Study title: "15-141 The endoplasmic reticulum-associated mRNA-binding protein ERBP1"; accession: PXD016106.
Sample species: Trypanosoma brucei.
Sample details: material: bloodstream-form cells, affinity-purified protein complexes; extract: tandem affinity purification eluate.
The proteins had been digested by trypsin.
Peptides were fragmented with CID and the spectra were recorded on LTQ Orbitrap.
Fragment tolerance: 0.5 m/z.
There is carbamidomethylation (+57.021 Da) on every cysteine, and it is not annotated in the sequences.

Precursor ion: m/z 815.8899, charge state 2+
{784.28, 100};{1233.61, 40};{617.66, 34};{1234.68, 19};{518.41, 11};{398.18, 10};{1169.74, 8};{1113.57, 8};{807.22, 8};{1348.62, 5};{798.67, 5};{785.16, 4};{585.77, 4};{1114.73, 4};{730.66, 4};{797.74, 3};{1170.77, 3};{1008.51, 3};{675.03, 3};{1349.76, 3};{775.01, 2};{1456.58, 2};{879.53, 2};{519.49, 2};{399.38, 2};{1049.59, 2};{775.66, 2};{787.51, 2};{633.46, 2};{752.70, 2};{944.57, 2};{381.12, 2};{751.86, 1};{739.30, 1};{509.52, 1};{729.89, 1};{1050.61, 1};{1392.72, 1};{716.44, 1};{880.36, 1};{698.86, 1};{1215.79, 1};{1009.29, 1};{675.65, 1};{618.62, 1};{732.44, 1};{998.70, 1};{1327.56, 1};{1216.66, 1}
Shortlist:
1. GPQDPKEM(+15.99)VDTLER	99%
Error: -1.0 ppm; Intensity explained: 47%; From protein: ATP-dependent 6-phosphofructokinase (pfk, O15648); Location: 174-187; Protein's organism: Trypanosoma brucei; Precursor neutral mass: 1629.765 Da
Peak assignments: 398.18 [b4]; 399.38 [b4 isotope]; 518.41 [y4]; 519.49 [y4 isotope]; 617.66 [y10^2]; 675.03 [y11^2]; 732.44 [y6]; 879.53 [y7]; 880.36 [y7 isotope]; 1008.51 [y8]; 1113.57 [b10]; 1114.73 [b10 isotope]; 1233.61 [y10]; 1234.68 [y10 isotope]; 1348.62 [y11]; 1349.76 [y11 isotope]; 1456.58 [b13]